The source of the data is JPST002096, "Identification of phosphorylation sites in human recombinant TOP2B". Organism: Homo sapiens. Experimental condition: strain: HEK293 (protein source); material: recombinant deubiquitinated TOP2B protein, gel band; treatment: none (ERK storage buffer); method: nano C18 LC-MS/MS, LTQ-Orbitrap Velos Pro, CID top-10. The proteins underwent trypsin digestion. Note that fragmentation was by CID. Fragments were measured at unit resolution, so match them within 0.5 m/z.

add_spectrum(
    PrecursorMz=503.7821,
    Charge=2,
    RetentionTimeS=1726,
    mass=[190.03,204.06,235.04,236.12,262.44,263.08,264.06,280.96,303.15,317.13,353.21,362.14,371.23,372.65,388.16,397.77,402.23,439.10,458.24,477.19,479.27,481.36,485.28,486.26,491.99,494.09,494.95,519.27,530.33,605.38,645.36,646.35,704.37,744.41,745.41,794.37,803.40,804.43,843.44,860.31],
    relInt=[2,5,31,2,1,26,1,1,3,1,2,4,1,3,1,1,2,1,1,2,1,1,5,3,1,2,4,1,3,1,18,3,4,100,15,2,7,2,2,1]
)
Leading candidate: YVVDQVVGK, probability 99%
Modified residues: none; Chemical formula: C46H75N11O14; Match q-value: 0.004; Taxon: Homo sapiens; Peptide ends: one end was not made by the enzyme
Peak identities:
* 744.41 = y7
* 235.04 = a2
* 263.08 = b2
* 645.36 = y6
* 745.41 = y7 isotope
* 803.40 = b7
* 204.06 = y2
* 362.14 = b3
* 494.95 = prec-H2O++
* 704.37 = b6
* 530.33 = y5
* 303.15 = y3
* 646.35 = y6 isotope
* 372.65 = y7++
* 804.43 = b7 isotope